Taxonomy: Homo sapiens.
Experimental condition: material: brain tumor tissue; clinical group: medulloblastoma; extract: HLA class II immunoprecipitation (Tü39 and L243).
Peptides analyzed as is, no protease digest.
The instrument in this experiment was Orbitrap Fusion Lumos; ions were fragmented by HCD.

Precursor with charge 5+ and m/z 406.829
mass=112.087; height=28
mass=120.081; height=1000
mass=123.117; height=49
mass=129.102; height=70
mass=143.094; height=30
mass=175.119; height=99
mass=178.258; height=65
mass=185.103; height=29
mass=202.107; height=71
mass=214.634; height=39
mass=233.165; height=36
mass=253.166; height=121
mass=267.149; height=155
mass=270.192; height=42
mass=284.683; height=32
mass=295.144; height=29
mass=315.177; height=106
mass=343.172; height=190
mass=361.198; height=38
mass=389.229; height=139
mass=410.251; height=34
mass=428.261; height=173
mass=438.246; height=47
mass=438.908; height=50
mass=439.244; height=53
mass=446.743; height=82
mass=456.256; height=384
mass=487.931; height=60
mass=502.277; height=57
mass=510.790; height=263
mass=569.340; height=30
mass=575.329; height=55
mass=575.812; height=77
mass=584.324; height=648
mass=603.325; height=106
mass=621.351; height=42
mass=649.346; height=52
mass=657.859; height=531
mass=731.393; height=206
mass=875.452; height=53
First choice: IRGEIFFFKDRFIWR
Est. probability: 0.99
Mods: none
Elemental formula: C100H144N26O20
Matched intensity: 87%
Backbone bonds with an ion: 11 of 14
Source protein: 72 kDa type IV collagenase (MMP2, P08253)
Neutral mass: 2029.109 Da
Residues whose order the peaks leave open: I1-R2, G3-E4, F12-I13
Ion assignments: imm F at 120.081; y8++ at 584.324; y9++ at 657.859; b4 at 456.256; y7++ at 510.790; y10++ at 731.393; int RGE at 343.172; a4 at 428.261; int FF-CO at 267.149; y5++ at 389.229; b2-NH3 at 253.166; y1 at 175.119; y6++ at 446.743; y8-NH3++ at 575.812; y10+++ at 487.931; y7-NH3++ at 502.277; y9+++ isotope at 439.244; y6-NH3 at 875.452; y9-NH3++ at 649.346; y9+++ at 438.908; b4-H2O at 438.246; b2 at 270.192; y4 at 621.351; y2 at 361.198; b5 at 569.340; int FF at 295.144; imm R-NH3 at 112.087